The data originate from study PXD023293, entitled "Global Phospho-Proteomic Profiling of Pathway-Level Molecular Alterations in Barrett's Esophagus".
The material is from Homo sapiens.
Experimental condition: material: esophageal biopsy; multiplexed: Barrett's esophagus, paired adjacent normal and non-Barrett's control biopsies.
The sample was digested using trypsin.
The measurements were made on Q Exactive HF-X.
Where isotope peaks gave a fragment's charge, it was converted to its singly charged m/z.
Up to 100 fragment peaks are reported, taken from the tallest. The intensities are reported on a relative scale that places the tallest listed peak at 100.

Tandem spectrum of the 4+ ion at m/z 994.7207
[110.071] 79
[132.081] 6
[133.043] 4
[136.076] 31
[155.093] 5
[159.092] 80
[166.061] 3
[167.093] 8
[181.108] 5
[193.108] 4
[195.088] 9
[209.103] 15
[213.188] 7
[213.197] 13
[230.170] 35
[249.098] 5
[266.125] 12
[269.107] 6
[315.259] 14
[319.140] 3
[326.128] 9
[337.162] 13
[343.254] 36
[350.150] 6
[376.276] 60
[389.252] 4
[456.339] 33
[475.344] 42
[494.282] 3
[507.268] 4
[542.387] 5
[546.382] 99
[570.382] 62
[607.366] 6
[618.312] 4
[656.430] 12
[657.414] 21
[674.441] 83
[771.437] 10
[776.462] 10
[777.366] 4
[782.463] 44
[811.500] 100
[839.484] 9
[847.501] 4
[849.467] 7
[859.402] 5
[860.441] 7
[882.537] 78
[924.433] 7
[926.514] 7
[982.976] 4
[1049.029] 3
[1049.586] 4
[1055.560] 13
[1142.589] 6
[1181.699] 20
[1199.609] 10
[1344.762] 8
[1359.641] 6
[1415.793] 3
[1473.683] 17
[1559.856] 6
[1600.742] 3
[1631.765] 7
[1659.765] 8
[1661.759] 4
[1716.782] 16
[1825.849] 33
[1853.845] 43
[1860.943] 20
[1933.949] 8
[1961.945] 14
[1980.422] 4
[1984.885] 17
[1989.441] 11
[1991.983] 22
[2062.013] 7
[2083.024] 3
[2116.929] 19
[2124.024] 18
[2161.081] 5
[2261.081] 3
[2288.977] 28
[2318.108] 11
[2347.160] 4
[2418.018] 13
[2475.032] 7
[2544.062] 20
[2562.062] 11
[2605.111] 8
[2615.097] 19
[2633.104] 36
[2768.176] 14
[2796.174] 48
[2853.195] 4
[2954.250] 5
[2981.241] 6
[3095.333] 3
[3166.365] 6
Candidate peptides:
* (tmt)-LINPDGSESGC(cam)GGWGHMMGDEGSAYWIAHQAVK(tmt) (prob. 0.99)
Error: -0.2 ppm
Explained intensity: 75%
Bonds covered: 27 of 32
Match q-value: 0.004
Stretches of unproven order: P4-D5, G19-E21, G22-S23
Peaks accounted for: 376.276 y1; 475.344 y2; 546.382 y3; 674.441 y4; 811.500 y5; 882.537 y6; 1181.699 y8; 1344.762 y9; 1415.793 y10; 1559.856 y12; 1860.943 y15; 1991.983 y16; 343.254 b1; 456.339 b2; 570.382 b3; 782.463 b5; 839.484 b6; 926.514 b7; 1055.560 b8; 1142.589 b9; 1199.609 b10; 1359.641 b11; 1473.683 b13; 1659.765 b14; 1716.782 b15; 1853.845 b16; 1984.885 b17; 2981.241 b26; 656.430 y4-H2O; 657.414 y4-NH3; 2544.062 b23-NH3; 2615.097 b24-NH3; 315.259 a1; 542.387 a3; 1631.765 a14; 1825.849 a16; 167.093 internal-GH-CO; 181.108 internal-AH-CO; 195.088 internal-GH; 209.103 internal-AH; 266.125 internal-HQ; 269.107 internal-HM; 326.128 internal-GHM; 337.162 internal-AHQ; 350.150 internal-YW; 110.071 immonium H; 133.043 immonium C(cam); 136.076 immonium Y; 159.092 immonium W; 230.170 tag ion